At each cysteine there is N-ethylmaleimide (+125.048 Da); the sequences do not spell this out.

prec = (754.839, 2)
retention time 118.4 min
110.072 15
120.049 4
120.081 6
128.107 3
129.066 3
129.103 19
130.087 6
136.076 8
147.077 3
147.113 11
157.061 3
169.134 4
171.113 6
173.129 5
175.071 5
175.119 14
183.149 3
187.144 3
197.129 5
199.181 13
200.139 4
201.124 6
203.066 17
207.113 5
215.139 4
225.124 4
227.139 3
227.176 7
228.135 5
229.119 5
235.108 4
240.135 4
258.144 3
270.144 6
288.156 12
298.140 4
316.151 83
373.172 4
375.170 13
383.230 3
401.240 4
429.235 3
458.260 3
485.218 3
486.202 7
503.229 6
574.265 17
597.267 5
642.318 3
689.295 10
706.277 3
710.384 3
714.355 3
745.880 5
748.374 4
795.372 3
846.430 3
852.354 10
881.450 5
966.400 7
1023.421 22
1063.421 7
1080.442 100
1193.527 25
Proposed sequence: SDLLGGNYDAQCK - confident
Modifications: only the fixed ones; Calculated monoisotopic mass: 1507.6613 Da; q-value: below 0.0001; Species: Drosophila melanogaster; Neutral mass: 1507.663 Da
Fragment annotation: 129.103 y1-H2O, 130.087 y1-NH3, 136.076 imm Y, 147.113 y1, 171.113 LG internal, 175.071 a2, 199.181 LL-CO internal, 201.124 DL-CO internal, 203.066 b2, 227.176 LL internal, 228.135 LGG internal, 229.119 DL internal, 288.156 a3, 298.140 b3-H2O, 316.151 b3, 375.170 y2, 401.240 a4, 429.235 b4, 485.218 y3-H2O, 486.202 y3-NH3, 503.229 y3, 574.265 y4, 597.267 y10++, 689.295 y5, 852.354 y6, 966.400 y7, 1023.421 y8, 1063.421 y9-NH3, 1080.442 y9, 1193.527 y10

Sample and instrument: This sample is of Drosophila melanogaster origin. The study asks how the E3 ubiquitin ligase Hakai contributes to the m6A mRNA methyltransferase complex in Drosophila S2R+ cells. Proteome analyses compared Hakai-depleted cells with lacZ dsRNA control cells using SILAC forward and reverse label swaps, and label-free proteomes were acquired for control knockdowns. Recorded for this sample: strain: S2R+; material: cells; genotype: control knockdown (lacZ dsRNA). The sample was digested using trypsin. Acquisition: HCD on Q Exactive Plus.